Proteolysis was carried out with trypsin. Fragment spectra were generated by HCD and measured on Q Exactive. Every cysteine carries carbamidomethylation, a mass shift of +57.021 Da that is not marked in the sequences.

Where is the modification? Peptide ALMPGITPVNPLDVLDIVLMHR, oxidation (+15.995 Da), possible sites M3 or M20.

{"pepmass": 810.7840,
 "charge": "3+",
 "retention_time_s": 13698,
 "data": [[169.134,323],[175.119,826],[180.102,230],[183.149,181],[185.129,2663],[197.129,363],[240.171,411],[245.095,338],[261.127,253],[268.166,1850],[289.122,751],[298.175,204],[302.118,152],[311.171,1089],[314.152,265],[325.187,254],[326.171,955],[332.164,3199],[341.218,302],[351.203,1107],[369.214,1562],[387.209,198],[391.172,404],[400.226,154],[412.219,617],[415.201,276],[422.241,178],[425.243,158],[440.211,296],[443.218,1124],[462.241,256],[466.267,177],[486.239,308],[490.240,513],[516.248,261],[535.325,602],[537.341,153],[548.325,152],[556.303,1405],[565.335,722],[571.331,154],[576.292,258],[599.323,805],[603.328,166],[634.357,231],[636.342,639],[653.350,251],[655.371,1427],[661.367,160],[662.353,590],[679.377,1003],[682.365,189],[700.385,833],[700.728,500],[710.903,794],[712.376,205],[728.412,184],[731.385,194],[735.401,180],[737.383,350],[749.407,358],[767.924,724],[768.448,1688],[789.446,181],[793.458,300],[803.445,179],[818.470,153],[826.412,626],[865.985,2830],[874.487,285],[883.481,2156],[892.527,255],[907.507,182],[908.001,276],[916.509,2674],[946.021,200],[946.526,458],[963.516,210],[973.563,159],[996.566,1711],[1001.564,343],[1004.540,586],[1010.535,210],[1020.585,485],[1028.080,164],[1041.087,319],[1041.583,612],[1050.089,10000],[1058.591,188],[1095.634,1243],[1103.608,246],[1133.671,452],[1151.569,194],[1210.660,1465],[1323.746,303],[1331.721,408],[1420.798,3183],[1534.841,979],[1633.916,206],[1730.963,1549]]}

The evidence from b3 at 332.164, y19++ at 1050.089 and y12 at 1420.798 fits M3 and not M20. ALM(+15.99)PGITPVNPLDVLDIVLMHR, with M3 as the site.

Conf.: 99%
Assignments:
175.119,y1
443.218,y3
556.303,y4
655.371,y5
768.448,y6
883.481,y7
996.566,y8
1095.634,y9
548.325,y9++
1210.660,y10
1323.746,y11
1420.798,y12
710.903,y12++
1534.841,y13
767.924,y13++
1633.916,y14
1730.963,y15
865.985,y15++
916.509,y16++
1001.564,y18++
1050.089,y19++
749.407,y20+++
185.129,b2
332.164,b3
486.239,b5
599.323,b6
1010.535,b10
907.507,y16-H2O++
908.001,y16-NH3++
1041.087,y19-H2O++
1041.583,y19-NH3++
268.166,b3-CH4SO
314.152,b3-H2O
422.241,b5-CH4SO
535.325,b6-CH4SO
682.365,b7-H2O
571.331,a6
789.446,p-CH4SO+++
169.134,int(PV-CO)
197.129,int(PV)
245.095,int(M(+15.99)P)
261.127,int(LM(+15.99))
298.175,int(TPV)
302.118,int(M(+15.99)PG)
311.171,int(PVN)
325.187,int(NPL)
326.171,int(PLD)
369.214,int(PGIT)
412.219,int(TPVN)
415.201,int(LM(+15.99)PG)
425.243,int(PLDV)
440.211,int(NPLD)
466.267,int(PGITP)
565.335,int(PGITPV)
653.350,int(PLDVLD)